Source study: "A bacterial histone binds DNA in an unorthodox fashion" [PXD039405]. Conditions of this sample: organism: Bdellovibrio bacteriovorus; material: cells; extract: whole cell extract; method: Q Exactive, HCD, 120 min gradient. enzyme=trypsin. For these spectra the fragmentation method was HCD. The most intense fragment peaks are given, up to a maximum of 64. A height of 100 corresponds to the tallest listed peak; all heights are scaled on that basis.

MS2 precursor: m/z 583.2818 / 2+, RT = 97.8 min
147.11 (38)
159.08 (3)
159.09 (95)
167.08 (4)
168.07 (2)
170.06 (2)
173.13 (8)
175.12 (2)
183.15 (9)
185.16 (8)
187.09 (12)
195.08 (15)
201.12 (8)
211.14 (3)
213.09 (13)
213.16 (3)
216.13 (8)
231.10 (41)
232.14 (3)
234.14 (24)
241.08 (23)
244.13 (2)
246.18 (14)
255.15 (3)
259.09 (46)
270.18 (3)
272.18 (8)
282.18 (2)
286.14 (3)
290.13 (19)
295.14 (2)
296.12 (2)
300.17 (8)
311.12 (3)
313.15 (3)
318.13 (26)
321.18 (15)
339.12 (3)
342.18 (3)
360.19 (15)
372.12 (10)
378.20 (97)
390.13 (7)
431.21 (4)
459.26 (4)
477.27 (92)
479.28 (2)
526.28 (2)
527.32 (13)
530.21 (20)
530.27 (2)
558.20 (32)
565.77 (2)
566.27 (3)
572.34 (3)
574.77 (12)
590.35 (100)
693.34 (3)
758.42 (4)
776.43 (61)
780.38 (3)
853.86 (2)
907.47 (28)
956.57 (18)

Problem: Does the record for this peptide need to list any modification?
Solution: No, none.

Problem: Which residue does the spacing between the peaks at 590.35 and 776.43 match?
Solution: It works out to 186.08, which fits tryptophan (W) (residue mass 186.08).

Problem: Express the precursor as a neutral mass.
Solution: 1164.549 Da, i.e. (m/z − 1.00728) × 2.

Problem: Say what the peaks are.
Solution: {"147.11": "y1", "234.14": "y2", "321.18": "y3", "378.20": "y4", "477.27": "y5", "590.35": "y6", "776.43": "y7", "907.47": "y8", "259.09": "b2", "390.13": "b3", "216.13": "y2-H2O", "360.19": "y4-H2O", "459.26": "y5-H2O", "572.34": "y6-H2O", "758.42": "y7-H2O", "241.08": "b2-H2O", "372.12": "b3-H2O", "558.20": "b4-H2O", "231.10": "a2", "574.77": "prec-NH3^2+", "185.16": "int(LV-CO)", "213.16": "int(LV)", "244.13": "int(VGS)", "270.18": "int(LVG)", "272.18": "int(WL-CO)", "290.13": "int(MW-CO)", "300.17": "int(WL)", "318.13": "int(MW)", "431.21": "int(MWL)", "530.27": "int(MWLV)", "159.09": "immonium W"}

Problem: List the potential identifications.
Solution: EEMWLVGSSK, 99%

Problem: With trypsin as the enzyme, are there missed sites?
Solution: No, none.

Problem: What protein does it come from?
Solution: LysR family transcriptional regulator (AZI85_03725, A0A150WKV9, Bdellovibrio bacteriovorus), residues 169 to 178; the same sequence is also encoded elsewhere (other genes: 2).

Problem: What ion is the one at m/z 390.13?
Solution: What appears at m/z 390.13 is b3, namely the first 3 residues (EEM), charge 1+.